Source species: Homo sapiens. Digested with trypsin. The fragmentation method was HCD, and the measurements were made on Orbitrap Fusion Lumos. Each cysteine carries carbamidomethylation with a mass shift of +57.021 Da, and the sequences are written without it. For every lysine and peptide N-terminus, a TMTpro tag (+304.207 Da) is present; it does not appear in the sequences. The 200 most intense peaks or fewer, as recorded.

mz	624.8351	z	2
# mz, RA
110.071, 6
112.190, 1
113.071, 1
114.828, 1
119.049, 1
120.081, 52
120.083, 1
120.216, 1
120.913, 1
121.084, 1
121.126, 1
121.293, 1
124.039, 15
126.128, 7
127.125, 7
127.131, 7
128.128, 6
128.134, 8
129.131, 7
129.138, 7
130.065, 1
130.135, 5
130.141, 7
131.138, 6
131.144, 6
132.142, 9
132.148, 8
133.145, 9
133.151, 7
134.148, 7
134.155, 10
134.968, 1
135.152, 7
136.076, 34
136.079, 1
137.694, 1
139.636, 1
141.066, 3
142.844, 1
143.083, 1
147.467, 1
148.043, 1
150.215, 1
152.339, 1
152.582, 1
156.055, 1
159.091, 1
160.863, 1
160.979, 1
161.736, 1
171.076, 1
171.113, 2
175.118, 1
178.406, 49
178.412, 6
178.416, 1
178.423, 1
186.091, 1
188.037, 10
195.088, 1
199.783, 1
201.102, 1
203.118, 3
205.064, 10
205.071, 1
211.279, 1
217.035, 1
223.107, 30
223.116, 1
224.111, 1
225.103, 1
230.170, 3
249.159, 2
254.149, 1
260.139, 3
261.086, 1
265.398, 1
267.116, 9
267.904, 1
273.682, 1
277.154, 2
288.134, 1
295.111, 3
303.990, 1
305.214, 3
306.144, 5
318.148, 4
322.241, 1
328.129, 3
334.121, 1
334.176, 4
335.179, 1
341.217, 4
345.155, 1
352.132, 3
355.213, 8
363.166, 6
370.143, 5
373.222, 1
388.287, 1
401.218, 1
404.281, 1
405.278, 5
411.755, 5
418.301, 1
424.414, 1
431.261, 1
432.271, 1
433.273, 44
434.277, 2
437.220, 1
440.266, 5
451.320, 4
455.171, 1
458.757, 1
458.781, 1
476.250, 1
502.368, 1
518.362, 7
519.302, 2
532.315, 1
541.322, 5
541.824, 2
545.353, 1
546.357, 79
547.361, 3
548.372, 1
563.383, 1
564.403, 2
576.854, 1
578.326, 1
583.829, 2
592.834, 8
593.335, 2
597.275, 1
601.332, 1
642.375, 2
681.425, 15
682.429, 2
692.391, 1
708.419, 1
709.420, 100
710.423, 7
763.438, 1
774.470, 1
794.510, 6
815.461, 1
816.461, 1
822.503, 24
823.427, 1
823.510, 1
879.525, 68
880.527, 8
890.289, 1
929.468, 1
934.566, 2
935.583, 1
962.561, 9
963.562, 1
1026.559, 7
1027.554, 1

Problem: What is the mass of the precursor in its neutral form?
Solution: M = (m/z − 1.00728) × 2 = 1247.656 Da.

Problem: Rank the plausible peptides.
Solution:
- QLYLGM[Oxidation]FG 99%

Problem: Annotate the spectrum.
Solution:
mz,ion
120.081,Imm-F
126.128,tag reporter
127.125,tag reporter
127.131,tag reporter
128.128,tag reporter
128.134,tag reporter
129.131,tag reporter
129.138,tag reporter
130.135,tag reporter
130.141,tag reporter
131.138,tag reporter
131.144,tag reporter
132.142,tag reporter
132.148,tag reporter
133.145,tag reporter
133.151,tag reporter
134.148,tag reporter
134.155,tag reporter
135.152,tag reporter
136.076,Imm-Y
171.113,LG internal
205.064,GM[Oxidation] internal
223.107,y2
224.111,y2 isotope
249.159,LY-CO internal
267.116,M[Oxidation]F-CO internal
277.154,LY internal
295.111,M[Oxidation]F internal
305.214,whole tag
306.144,y3-CH4SO
318.148,LGM[Oxidation] internal
334.176,YLG internal
335.179,YLG internal isotope
352.132,y3-H2O
363.166,y4-CH4SO
370.143,y3
405.278,a1
433.273,b1
434.277,b1 isotope
476.250,y5-CH4SO
518.362,a2
546.357,b2
547.361,b2 isotope
592.834,precursor-CH4SO++
593.335,precursor-CH4SO++ isotope
681.425,a3
682.429,a3 isotope
692.391,b3-NH3
709.420,b3
710.423,b3 isotope
794.510,a4
822.503,b4
823.510,b4 isotope
879.525,b5
880.527,b5 isotope
962.561,b6-CH4SO
963.562,b6-CH4SO isotope
1026.559,b6
1027.554,b6 isotope

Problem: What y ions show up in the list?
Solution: y2 and y3.